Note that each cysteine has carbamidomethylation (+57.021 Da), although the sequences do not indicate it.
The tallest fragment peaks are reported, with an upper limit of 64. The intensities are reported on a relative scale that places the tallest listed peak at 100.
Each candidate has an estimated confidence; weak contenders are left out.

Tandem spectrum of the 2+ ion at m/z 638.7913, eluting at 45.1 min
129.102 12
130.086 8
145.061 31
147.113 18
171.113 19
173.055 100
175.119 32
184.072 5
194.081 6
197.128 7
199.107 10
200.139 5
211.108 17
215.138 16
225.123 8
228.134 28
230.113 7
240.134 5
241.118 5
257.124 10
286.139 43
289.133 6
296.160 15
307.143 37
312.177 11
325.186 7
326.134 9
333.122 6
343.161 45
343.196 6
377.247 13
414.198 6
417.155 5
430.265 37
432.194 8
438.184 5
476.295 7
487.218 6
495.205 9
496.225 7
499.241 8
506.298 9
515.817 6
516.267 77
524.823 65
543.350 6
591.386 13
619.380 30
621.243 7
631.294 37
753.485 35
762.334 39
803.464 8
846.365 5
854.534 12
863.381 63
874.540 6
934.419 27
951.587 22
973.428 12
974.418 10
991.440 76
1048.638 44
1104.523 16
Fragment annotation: 175.119 y1 +R, 312.177 y2 +H, 516.267 y4 +GF, 631.294 y5 +D, 762.334 y6 +M, 863.381 y7 +T, 432.194 y7^2+, 934.419 y8 +A, 991.440 y9 +G, 496.225 y9^2+, 1104.523 y10 +L, 173.055 b1 +(carb)-E, 286.139 b2 +L, 343.161 b3 +G, 414.198 b4 +A, 499.241 y4-NH3, 307.143 y5-H2O^2+, 973.428 y9-H2O, 974.418 y9-NH3, 487.218 y9-H2O^2+, 145.061 a1, 171.113 internal LG, 230.113 internal GAT, 343.196 internal LGAT
Plausible peptides: {"(carb)-ELGATMDGFHR": 0.99}
Mods: carbamylation on the N-terminus | Chemical formula: C53H81N17O18S | Explained intensity: 57% | Protein's organism: Homo sapiens | Residues the ladder does not order: G8-F9

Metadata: The sample under study is from Homo sapiens. Sample details: clinical group: histologically normal; time: adult; material: monocytes; extract: basic reversed-phase peptide fractionation; method: basic reversed-phase fractionation, LTQ Orbitrap Elite; fraction: 18. The protease used was trypsin. The spectra were recorded with HCD fragmentation.